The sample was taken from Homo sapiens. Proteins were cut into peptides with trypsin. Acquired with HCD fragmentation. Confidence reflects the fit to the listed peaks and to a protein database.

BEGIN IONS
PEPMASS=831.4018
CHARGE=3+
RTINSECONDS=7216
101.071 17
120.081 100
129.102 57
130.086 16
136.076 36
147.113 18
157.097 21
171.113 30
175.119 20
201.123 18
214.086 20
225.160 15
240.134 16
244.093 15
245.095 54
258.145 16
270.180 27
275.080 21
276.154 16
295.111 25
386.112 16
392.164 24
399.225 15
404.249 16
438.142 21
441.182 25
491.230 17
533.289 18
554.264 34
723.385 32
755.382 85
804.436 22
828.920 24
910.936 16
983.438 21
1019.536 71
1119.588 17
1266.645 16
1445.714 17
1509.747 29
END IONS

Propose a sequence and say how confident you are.
LGVENC(+57.02)YFPM(+15.99)FVSQSALEKEK - 0.99

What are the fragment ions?
101.071 -> imm Q, 120.081 -> imm F, 129.102 -> y1-H2O+, 130.086 -> y1-NH3+, 136.076 -> imm Y, 147.113 -> y1+, 157.097 -> GV internal, 171.113 -> b2+, 244.093 -> EN internal, 245.095 -> PM(+15.99) internal, 258.145 -> y2-H2O+, 270.180 -> b3+, 275.080 -> NC(+57.02) internal, 276.154 -> y2+, 295.111 -> M(+15.99)F internal, 392.164 -> FPM(+15.99) internal, 399.225 -> b4+, 404.249 -> y3+, 438.142 -> NC(+57.02)Y internal, 491.230 -> PM(+15.99)FV internal, 533.289 -> y4+, 723.385 -> y13-CH4SO++, 755.382 -> y13++, 804.436 -> y7+, 828.920 -> y14++, 983.438 -> b8+, 1019.536 -> y9+, 1509.747 -> y13+

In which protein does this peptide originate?
Bifunctional glutamate/proline--tRNA ligase (EPRS1, P07814), residues 1071 to 1091.

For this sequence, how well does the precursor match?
+2.9 ppm, based on a calculated m/z of 831.3994.